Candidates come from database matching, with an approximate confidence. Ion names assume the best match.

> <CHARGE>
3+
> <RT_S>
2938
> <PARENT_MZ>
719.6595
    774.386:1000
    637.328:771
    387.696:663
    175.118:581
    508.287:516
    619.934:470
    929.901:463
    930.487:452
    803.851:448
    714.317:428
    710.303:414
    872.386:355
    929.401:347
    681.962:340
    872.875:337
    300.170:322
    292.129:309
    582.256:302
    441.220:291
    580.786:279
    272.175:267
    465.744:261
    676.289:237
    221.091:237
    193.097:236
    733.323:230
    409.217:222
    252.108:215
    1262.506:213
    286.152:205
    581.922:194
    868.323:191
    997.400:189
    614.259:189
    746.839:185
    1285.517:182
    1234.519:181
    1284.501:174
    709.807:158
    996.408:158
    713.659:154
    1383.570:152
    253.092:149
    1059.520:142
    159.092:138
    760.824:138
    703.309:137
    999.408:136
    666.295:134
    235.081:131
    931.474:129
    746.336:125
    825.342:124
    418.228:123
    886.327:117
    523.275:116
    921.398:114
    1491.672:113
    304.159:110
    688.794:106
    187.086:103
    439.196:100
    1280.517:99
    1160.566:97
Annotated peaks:
* 175.118 = y1 +R
* 409.217 = y3 +FS
* 508.287 = y4 +V
* 637.328 = y5 +E
* 774.386 = y6 +H
* 387.696 = y6^2
* 465.744 = y8^2 +GV
* 1059.520 = y9 +E
* 1160.566 = y10 +T
* 580.786 = y10^2
* 1491.672 = y13 +SED
* 746.336 = y13^2
* 803.851 = y14^2 +D
* 872.386 = y15^2 +H
* 581.922 = y15^3
* 929.401 = y16^2 +N
* 619.934 = y16^3
* 681.962 = y17^3 +W
* 300.170 = b2 +IW
* 666.295 = b5 +NHD
* 997.400 = b8 +SED
* 1284.501 = b11 +TEG
* 1383.570 = b12 +V
* 760.824 = b13^2 +H
* 825.342 = b14^2 +E
* 272.175 = a2
* 713.659 = p-18^3
* 252.108 = internal NH
* 253.092 = internal HD
* 159.092 = W immonium
* 582.256 = y15^3 13C
* 746.839 = y13^2 13C
* 929.901 = y16^2 13C
Ranked matches:
  IWNHDSEDTEGVHEVFSR (prob. 0.99)
Modifications: none
Formula: C93H133N27O33
Calculated monoisotopic mass: 2155.9559 Da
Precursor error: +0.4 ppm
Species: Homo sapiens
Precursor neutral mass: 2155.957 Da
Order not fixed by the main ion series: S6-D8, F16-S17

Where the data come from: This one is from Homo sapiens. The sample: strain: K562; treatment: none (nuclear proteome); extract: nuclear extract, FASP digest; method: label-free, SAX fractionation; fraction: SAX pH 4. The technique used to fragment the peptides was HCD.